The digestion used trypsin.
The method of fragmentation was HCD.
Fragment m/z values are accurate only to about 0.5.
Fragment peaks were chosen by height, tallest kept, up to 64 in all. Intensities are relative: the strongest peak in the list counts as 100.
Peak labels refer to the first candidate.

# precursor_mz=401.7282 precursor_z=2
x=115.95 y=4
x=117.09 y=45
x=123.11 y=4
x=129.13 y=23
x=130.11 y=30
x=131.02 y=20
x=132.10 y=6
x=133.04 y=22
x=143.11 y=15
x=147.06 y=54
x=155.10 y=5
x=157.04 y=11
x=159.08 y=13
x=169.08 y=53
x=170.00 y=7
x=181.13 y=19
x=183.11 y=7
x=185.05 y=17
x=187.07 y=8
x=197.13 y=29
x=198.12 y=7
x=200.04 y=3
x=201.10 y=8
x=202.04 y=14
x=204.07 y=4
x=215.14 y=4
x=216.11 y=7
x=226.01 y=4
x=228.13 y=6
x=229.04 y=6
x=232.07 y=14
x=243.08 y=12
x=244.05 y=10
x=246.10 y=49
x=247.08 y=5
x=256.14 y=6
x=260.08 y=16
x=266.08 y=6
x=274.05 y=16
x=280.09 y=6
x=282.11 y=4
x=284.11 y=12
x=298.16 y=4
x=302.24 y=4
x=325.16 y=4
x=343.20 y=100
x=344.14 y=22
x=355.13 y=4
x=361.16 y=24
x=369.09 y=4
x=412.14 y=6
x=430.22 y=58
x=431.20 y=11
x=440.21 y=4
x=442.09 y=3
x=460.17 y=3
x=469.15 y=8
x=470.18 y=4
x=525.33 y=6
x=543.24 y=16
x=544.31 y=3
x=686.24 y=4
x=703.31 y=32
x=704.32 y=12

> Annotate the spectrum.
y(1)-H2O 129.13 | y(1) 147.06 | y(2)-H2O 228.13 | a(2) 232.07 | b(2)-NH3 243.08 | y(2) 246.10 | b(2) 260.08 | y(3)-H2O 325.16 | y(3) 343.20 | b(3)-H2O 355.13 | y(4)-H2O 412.14 | y(4) 430.22 | y(4) 13C 431.20 | b(4)-H2O 442.09 | b(4) 460.17 | y(5)-H2O 525.33 | y(5) 543.24 | y(5) 13C 544.31 | y(6) 703.31 | y(6) 13C 704.32

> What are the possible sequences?
VC(+57.02)LSPVK [high]

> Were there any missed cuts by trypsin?
No missed cleavages.

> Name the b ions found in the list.
b2 and b4.

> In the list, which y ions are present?
y1, y2, y3, y4, y5 and y6.

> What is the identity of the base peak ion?
m/z 343.20 corresponds to y(3), i.e. the last 3 residues (PVK), charge 1+.